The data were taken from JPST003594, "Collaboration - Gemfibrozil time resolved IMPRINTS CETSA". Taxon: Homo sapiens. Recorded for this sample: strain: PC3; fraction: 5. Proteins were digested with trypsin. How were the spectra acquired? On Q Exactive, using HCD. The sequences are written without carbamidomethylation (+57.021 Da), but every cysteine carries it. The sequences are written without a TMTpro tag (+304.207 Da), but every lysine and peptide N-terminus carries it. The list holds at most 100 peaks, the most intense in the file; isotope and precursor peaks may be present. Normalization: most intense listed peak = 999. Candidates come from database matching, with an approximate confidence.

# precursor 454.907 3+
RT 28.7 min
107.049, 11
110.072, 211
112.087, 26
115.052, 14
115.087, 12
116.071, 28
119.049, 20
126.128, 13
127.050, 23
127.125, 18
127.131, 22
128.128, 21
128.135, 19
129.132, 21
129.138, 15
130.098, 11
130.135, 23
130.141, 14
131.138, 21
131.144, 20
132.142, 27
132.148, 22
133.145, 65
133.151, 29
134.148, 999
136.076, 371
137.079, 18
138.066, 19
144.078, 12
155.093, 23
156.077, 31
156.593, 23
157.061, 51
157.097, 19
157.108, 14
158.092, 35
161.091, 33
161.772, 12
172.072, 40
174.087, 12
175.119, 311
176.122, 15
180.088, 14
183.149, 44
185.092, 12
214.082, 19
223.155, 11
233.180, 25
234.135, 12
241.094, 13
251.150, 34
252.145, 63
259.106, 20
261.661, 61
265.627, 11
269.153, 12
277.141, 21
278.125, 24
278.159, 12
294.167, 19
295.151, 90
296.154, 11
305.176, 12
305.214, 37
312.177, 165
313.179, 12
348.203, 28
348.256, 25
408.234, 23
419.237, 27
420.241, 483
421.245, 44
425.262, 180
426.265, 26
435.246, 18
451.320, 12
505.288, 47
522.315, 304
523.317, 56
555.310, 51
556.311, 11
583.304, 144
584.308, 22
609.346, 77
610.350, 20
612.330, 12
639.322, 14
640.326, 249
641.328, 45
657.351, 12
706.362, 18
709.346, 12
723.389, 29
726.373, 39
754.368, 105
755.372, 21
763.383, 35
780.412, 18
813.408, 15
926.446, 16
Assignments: 175.119 y1 +R, 312.177 y2 +H, 156.593 y2 2+, 425.262 y3 +L, 522.315 y4 +P, 261.661 y4 2+, 609.346 y5 +S, 305.176 y5 2+, 723.389 y6 +N, 780.412 y7 +G, 420.241 b1 +D, 583.304 b2 +Y, 640.326 b3 +G, 754.368 b4 +N, 157.108 y1-H2O, 158.092 y1-NH3, 294.167 y2-H2O, 295.151 y2-NH3, 408.234 y3-NH3, 505.288 y4-NH3, 706.362 y6-NH3, 763.383 y7-NH3, 926.446 y8-NH3, 555.310 a2, 612.330 a3, 726.373 a4, 144.078 int GN-CO, 157.097 int SP-CO, 172.072 int GN, 185.092 int SP, 223.155 int LH-CO, 241.094 int GNS-H2O, 251.150 int LH, 259.106 int GNS, 348.203 int PLH, 110.072 immonium H, 112.087 immonium R-NH3, 136.076 immonium Y, 305.214 whole tag, 126.128 tag reporter, 127.125 tag reporter, 127.131 tag reporter, 128.128 tag reporter, 128.135 tag reporter, 129.132 tag reporter, 129.138 tag reporter, 130.135 tag reporter, 130.141 tag reporter, 131.138 tag reporter, 131.144 tag reporter, 132.142 tag reporter, 132.148 tag reporter, 133.145 tag reporter, 133.151 tag reporter, 134.148 tag reporter, 137.079 immonium Y isotope, 176.122 y1 isotope, 296.154 y2-NH3 isotope, 313.179 y2 isotope, 421.245 b1 isotope, 426.265 y3 isotope, 523.317 y4 isotope, 556.311 a2 isotope, 584.308 b2 isotope, 610.350 y5 isotope, 641.328 b3 isotope, 755.372 b4 isotope
Assignment: DYGNSPLHR, high
Calculated mass: 1361.7013 Da; Share of listed intensity explained: 88%; Backbone bonds with an ion: 8 of 8; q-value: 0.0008; Protein's organism: Homo sapiens; Precursor neutral mass: 1361.699 Da